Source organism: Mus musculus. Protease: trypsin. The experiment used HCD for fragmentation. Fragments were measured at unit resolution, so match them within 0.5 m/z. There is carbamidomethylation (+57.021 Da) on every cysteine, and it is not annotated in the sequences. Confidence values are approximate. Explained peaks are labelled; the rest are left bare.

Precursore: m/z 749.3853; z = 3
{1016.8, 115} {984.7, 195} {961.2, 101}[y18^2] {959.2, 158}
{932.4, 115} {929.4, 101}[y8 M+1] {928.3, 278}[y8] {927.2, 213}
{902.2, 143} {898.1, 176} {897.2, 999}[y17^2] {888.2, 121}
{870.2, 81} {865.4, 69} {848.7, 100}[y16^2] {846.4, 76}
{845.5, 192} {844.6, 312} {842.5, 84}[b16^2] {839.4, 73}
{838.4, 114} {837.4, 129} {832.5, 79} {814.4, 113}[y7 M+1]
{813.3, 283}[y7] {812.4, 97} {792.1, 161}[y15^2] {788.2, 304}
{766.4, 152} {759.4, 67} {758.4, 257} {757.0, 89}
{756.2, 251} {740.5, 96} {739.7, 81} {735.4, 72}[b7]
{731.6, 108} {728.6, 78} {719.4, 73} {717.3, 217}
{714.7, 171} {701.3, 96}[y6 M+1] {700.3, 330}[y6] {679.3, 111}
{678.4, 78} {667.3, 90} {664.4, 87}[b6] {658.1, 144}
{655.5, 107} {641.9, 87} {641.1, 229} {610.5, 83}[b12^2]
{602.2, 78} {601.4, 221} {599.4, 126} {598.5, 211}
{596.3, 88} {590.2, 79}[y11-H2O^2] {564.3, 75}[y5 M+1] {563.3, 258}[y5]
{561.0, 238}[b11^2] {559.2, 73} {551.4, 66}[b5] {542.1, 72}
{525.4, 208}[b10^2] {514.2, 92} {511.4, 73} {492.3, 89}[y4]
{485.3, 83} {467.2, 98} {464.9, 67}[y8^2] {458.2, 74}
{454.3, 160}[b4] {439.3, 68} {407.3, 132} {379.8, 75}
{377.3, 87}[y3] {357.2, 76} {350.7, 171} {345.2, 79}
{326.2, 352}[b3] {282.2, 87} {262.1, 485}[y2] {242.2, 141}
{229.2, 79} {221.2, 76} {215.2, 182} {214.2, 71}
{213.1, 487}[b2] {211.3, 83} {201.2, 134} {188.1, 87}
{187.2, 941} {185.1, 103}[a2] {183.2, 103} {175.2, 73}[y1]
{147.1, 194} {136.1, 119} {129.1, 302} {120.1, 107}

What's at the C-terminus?
Arginine [R].

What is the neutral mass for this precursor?
2245.134 Da, calculated as (m/z − 1.00728) × 3.

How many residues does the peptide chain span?
Peptide length = 21 residues.

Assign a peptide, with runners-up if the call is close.
1. PDIKPLAGQEAVVDLHADDSR, probability 99%

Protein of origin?
Apoptotic chromatin condensation inducer in the nucleus (Acin1, Q9JIX8), residues 876 to 896.

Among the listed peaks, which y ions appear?
y1, y2, y3, y4, y5, y6, y7, y8, y15, y16, y17 and y18.

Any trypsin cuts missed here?
No missed sites.